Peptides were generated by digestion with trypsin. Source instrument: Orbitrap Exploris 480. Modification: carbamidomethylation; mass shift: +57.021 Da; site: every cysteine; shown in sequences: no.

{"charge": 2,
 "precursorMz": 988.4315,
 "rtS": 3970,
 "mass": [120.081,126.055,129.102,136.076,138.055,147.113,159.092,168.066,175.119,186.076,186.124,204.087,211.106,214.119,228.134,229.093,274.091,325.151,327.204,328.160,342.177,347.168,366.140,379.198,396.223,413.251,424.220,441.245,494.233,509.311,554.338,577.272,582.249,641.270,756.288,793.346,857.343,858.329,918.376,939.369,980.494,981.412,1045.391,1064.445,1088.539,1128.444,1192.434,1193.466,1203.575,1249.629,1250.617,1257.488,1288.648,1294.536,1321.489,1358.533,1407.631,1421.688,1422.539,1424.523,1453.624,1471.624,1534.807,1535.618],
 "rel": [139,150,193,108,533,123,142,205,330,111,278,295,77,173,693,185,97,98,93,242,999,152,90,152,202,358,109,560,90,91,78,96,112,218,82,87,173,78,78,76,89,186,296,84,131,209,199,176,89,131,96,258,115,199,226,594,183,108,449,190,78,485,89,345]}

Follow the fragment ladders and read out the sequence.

The neutral mass calculated from the precursor m/z 988.4315 and charge 2+ is 1974.848 Da.

y series read C-terminus first; origin at water plus a proton (19.018):
y1 175.119: +156.101 = R
y3 347.168: +172.049 = a gap that may be D + G (this step gives no order)
y4 494.233: +147.065 = F
y5 641.270: +147.037 = M(+15.99)
y6 756.288: +115.018 = D
y7 857.343: +101.055 = T
y9 1045.391: +188.048 = a gap that may be G + M (this step gives no order)
y10 1192.434: +147.043 = M(+15.99)
y11 1321.489: +129.055 = E
y12 1422.539: +101.050 = T
y13 1535.618: +113.079 = L/I
Remainder from the last y ion to MH+: 440.24 = residues not identified by this step

From a start of one proton (1.007), the b ions read from the N-terminal end:
b2 228.134: +227.127 = a gap that may be A + R, or L/I + N, or Q + V (this step gives no order)
b3 342.177: +114.043 = N
b4 441.245: +99.068 = V
b5 554.338: +113.093 = L/I

Putting the steps together: (227.127 Da)NVLTEM(ox)(188.048 Da)TDM(ox)F(172.049 Da)R. This is not a full sequence. I and L are not distinguished.

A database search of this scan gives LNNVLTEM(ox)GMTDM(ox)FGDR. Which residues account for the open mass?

The gap of 227.127 is LN, calculated 227.127.
The gap of 188.048 is GM, calculated 188.062.
The gap of 172.049 is GD, calculated 172.048.
Total: 1974.849 Da calculated, 1974.848 Da from the precursor.

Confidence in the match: highly likely
Peak identities: 120.081 (immonium F), 175.119 (y1), 186.124 (internal-NV-CO), 211.106 (b2-NH3), 214.119 (internal-NV), 228.134 (b2), 229.093 (internal-NN), 325.151 (b3-NH3), 327.204 (internal-NVL), 328.160 (internal-NNV), 342.177 (b3), 347.168 (y3), 413.251 (a4), 424.220 (b4-NH3), 441.245 (b4), 494.233 (y4), 554.338 (b5), 577.272 (y5-CH4SO), 641.270 (y5), 756.288 (y6), 793.346 (y7-CH4SO), 857.343 (y7), 981.412 (y9-CH4SO), 1045.391 (y9), 1128.444 (y10-CH4SO), 1192.434 (y10), 1257.488 (y11-CH4SO), 1321.489 (y11), 1358.533 (y12-CH4SO), 1422.539 (y12), 1471.624 (y13-CH4SO), 1535.618 (y13)